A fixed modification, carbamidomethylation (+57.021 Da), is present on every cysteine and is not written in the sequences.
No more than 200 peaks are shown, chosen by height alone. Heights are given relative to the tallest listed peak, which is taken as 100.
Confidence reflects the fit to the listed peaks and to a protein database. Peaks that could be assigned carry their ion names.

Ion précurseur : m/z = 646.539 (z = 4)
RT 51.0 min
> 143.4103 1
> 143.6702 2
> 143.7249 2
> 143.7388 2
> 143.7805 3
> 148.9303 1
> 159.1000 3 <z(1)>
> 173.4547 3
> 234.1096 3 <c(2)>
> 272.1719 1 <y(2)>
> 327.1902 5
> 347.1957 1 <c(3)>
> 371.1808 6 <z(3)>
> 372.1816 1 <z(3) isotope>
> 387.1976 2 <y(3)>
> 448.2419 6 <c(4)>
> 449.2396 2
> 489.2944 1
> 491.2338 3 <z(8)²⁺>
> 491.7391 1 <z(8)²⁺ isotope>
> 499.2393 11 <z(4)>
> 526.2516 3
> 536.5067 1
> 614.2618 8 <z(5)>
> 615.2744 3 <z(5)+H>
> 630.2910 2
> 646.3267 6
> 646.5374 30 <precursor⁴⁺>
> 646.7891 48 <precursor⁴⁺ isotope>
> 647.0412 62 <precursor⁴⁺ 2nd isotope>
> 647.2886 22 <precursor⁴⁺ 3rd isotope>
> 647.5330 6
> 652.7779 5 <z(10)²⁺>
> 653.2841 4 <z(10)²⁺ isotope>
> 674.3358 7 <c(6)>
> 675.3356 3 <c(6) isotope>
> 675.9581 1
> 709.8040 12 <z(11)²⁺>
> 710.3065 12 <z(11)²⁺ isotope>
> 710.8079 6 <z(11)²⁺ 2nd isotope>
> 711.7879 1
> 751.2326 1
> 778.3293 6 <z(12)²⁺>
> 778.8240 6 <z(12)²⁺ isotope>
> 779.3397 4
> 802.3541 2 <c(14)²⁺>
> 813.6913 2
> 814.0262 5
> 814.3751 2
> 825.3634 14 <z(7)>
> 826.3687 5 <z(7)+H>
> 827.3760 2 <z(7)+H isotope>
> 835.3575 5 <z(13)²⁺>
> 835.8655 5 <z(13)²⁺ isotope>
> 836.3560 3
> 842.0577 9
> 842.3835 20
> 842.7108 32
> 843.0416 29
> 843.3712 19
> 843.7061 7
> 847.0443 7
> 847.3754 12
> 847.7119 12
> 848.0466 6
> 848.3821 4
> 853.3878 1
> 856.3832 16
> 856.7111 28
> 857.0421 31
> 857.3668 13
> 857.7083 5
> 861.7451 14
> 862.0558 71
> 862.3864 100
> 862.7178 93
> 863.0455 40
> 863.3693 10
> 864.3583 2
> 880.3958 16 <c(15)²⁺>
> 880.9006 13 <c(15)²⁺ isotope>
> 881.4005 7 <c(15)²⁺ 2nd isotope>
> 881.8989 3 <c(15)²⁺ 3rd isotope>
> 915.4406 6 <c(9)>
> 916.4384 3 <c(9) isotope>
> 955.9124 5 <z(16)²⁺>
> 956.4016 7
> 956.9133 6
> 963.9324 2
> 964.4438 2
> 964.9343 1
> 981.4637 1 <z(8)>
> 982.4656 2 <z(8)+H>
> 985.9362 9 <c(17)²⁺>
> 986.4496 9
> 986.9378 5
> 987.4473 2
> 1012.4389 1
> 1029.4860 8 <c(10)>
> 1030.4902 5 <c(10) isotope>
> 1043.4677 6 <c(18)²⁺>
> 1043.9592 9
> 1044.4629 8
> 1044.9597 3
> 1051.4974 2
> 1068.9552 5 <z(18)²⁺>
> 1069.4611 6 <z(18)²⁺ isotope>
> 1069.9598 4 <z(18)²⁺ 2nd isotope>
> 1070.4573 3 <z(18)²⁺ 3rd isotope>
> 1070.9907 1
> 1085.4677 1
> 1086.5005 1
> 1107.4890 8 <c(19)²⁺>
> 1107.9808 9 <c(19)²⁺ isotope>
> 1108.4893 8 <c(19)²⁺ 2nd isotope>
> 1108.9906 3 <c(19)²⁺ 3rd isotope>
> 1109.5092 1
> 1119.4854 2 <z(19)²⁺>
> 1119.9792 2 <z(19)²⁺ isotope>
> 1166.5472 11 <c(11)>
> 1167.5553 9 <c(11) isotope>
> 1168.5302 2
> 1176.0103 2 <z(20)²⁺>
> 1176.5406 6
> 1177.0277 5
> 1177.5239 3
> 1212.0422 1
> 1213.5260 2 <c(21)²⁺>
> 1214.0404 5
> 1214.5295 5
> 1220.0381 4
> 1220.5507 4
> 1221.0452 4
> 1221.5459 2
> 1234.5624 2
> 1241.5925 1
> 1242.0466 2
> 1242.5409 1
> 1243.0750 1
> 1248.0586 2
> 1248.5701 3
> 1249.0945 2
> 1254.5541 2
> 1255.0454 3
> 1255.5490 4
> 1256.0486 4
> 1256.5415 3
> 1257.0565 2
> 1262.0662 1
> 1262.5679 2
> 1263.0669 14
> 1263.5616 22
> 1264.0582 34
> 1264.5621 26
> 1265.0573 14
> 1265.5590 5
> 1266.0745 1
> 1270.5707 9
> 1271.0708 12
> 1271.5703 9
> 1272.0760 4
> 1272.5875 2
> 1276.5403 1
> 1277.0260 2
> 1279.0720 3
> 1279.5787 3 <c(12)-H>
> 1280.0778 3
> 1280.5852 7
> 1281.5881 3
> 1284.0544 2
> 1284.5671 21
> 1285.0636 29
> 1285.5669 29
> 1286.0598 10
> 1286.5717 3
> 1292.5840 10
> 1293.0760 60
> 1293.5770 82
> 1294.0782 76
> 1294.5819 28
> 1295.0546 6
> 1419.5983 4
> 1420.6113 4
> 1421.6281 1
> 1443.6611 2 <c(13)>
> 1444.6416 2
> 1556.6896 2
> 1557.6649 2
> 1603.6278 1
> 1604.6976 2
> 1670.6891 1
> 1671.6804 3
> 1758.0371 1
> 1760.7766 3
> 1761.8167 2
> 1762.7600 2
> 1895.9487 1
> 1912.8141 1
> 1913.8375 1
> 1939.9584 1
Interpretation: ESLTEPSPGNHNYCRNPDQDPR 0.99
Mods: only the fixed ones | Chemical formula: C105H159N35O40S | Monoisotopic mass: 2582.1204 Da

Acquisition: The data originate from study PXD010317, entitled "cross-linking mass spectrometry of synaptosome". Source species: Mus musculus. Sample conditions: run type: fraction series; strain: C57BL/6; material: cerebellum; extract: synaptosome fraction; treatment: DSSO cross-linking; fraction: SCX fraction 18. Peptides were generated by digestion with trypsin. Acquired on LTQ Orbitrap Elite with ETD.